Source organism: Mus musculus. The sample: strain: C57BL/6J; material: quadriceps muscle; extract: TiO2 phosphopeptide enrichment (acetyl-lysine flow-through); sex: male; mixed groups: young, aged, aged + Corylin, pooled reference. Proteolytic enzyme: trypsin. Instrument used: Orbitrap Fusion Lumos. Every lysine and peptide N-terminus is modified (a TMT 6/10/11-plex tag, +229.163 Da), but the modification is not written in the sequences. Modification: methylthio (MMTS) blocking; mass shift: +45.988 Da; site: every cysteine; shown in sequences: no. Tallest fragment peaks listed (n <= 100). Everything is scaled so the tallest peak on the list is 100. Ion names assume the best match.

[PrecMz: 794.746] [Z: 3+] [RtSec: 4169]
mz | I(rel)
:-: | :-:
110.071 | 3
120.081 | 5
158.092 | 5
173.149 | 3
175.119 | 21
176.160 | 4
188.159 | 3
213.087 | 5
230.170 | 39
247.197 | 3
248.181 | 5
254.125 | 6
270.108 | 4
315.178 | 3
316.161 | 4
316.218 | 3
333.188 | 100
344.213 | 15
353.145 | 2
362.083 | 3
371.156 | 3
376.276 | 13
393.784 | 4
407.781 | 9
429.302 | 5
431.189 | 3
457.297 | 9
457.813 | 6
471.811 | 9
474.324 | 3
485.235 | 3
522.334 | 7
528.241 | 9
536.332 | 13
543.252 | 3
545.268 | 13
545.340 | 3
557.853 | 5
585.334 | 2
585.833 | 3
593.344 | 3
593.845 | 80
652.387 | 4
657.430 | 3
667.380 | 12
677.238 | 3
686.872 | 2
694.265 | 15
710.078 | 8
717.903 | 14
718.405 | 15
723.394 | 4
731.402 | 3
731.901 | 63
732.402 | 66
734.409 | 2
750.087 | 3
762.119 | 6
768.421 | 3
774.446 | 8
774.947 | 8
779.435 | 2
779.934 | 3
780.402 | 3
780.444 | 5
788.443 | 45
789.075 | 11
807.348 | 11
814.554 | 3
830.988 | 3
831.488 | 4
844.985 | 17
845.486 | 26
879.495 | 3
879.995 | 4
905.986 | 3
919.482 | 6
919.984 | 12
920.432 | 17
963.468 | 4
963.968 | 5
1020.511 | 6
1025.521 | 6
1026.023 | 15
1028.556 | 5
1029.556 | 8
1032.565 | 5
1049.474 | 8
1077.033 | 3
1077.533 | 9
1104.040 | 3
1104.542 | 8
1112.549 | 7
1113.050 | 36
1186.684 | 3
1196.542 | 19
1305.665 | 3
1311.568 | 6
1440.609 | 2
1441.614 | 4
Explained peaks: y1 at 175.119, y3 at 333.188, y5 at 545.268, y6 at 694.265, y7 at 807.348, y8 at 920.432, y9 at 1049.474, y10 at 1196.542, y11 at 1311.568, y12 at 1440.609, y14++ at 963.468, b1 at 344.213, b2 at 457.297, b3 at 814.554, b3++ at 407.781, b4++ at 471.811, b5++ at 536.332, b6 at 1186.684, b6++ at 593.845, b7++ at 667.380, b8++ at 731.901, b9++ at 788.443, b10++ at 844.985, b11++ at 919.482, b13++ at 1025.521, y1-NH3 at 158.092, y3-H2O at 315.178, y3-NH3 at 316.161, y4-NH3 at 431.189, y5-NH3 at 528.241, y6-NH3 at 677.238, b6-NH3++ at 585.334, b8-NH3++ at 723.394, b9-H2O++ at 779.435, b9-NH3++ at 779.934, a1 at 316.218, a2 at 429.302, precursor-NH3+++ at 789.075, internal PD at 213.087, internal PDG at 270.108, internal CPD at 362.083, internal PDGT at 371.156, immonium F at 120.081, tag ion at 230.170, b6-NH3++ isotope at 585.833, b8++ isotope at 732.402, b10++ isotope at 845.486, b11++ isotope at 919.984, y14++ isotope at 963.968, y12 isotope at 1441.614
First choice: NLKQEDFELLCPDGTR
ID confidence: 0.99
Other candidates: none
Modified residues: only the fixed ones
Explained intensity: 72%
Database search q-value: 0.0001
Measured neutral mass: 2381.216 Da
Residues whose order the peaks leave open: P12-D13, G14-T15